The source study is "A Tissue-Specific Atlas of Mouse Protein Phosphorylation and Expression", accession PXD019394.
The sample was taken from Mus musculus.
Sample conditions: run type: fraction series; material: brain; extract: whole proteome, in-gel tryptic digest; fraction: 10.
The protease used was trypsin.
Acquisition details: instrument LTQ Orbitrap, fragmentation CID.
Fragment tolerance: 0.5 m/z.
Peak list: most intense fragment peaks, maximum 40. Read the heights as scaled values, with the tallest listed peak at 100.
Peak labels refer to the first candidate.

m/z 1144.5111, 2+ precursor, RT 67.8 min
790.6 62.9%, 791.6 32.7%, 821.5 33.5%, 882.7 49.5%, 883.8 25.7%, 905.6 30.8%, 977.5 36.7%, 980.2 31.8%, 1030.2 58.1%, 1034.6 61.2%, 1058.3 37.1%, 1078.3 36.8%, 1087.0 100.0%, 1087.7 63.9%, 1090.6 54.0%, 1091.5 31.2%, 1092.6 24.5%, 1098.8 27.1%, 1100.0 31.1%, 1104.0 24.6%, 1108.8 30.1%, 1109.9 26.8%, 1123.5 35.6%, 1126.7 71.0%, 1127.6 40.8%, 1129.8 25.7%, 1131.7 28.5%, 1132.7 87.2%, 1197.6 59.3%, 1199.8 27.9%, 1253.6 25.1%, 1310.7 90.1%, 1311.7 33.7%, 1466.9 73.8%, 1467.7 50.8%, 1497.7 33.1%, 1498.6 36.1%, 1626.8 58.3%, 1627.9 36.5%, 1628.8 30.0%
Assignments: 790.6 is y7 | 905.6 is y8 +D | 1034.6 is y9 +E | 1197.6 is y10 +Y | 1310.7 is y11 +L | 1466.9 is y13 +GV | 1626.8 is y14 +C[+57.0215] | 882.7 is y15²⁺ +H | 821.5 is b6 | 977.5 is b8 +GV | 1090.6 is b9 +L | 1253.6 is b10 +Y | 1497.7 is b12 +ED | 791.6 is y7 isotope | 1091.5 is b9 isotope | 1311.7 is y11 isotope | 1467.7 is y13 isotope | 1498.6 is b12 isotope | 1627.9 is y14 isotope
Top hit: DNFFHC[+57.0215]GVLYEDSLSSQIR at M+1
Estimated probability: 60%
Close rivals: DN[+0.9840]FFHC[+57.0215]GVLYEDSLSSQIR (prob. 5%)
Either deamidation, or the instrument picked a heavier isotope.
Measured neutral mass: 2287.008 Da (M+1 peak)